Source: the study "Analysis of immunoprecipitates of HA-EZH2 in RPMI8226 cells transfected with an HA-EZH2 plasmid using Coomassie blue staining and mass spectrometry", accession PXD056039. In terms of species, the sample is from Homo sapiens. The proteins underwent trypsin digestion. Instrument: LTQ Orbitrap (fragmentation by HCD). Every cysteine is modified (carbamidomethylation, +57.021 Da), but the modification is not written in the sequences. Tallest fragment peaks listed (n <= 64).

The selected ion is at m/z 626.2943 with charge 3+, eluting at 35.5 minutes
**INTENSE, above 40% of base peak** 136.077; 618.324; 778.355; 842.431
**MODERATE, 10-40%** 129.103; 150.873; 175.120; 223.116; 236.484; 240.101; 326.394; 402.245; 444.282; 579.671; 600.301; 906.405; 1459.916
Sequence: NKIDELEEQCSEINR (confident, 98%)
Modifications: only the fixed ones | Monoisotopic mass: 1875.8633 Da | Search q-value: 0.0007 | Source protein: Homer protein homolog 2 (HOMER2, Q9NSB8) | Taxon: Homo sapiens | Stretches of unproven order: N1-E5, L6-E7, S11-E12, I13-N14
Annotation: 175.12: y1; 402.25: y3; 618.32: y5; 778.36: y6; 906.41: y7; 600.30: b5; 842.43: b7